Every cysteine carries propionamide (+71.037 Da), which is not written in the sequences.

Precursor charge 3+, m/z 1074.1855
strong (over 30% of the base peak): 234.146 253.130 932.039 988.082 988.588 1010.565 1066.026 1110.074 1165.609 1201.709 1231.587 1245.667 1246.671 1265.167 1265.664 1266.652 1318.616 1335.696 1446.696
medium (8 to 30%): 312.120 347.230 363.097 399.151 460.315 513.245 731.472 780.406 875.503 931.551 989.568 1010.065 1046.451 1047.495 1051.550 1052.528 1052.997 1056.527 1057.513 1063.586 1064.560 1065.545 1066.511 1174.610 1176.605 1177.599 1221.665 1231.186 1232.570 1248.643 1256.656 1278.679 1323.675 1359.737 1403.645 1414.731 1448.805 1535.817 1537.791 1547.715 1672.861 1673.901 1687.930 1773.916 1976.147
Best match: GYAFCEYVDINVTDQAIAGLNGM(+15.99)QLGDKK
How sure: uncertain
Measured neutral mass: 3219.535 Da
Assignments: 780.406 = y15^2, 1414.731 = y14-NH3, 1177.599 = y11 isotope, 1176.605 = y11, 1051.550 = y20^2

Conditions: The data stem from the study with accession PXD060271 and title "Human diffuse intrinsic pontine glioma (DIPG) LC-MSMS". Species sampled: Homo sapiens. Protein cleavage by trypsin. Fragment spectra were generated by HCD and measured on Q Exactive HF.